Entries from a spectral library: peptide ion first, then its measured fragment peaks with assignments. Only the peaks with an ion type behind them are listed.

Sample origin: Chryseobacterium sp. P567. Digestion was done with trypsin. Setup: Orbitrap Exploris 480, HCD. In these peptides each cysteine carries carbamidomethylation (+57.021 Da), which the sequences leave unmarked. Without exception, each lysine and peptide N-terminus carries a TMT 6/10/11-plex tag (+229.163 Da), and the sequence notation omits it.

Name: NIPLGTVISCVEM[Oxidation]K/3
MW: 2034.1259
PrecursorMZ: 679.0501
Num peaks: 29
133.043 18 Imm-C(cam)
201.123 17 int. TV
230.170 57 cleaved tag
248.070 21 int. SC
344.215 23 b1
376.275 87 y1
429.301 19 a2
457.297 100 b2
459.312 43 y2-64
523.310 37 y2
588.354 80 y3-64
652.353 70 y3
667.432 30 b4
687.423 40 y4-64
724.454 46 b5
751.421 25 y4
797.508 11 a6
807.491 86 b6-18
825.501 98 b6
847.452 26 y5-64
896.577 12 a7
906.558 12 b7-18
911.450 15 y5
924.569 80 b7
934.484 49 y6-64
998.482 28 y6
1037.657 14 b8
1047.569 11 y7-64
1111.571 10 y7
ID confidence: very strong, 99%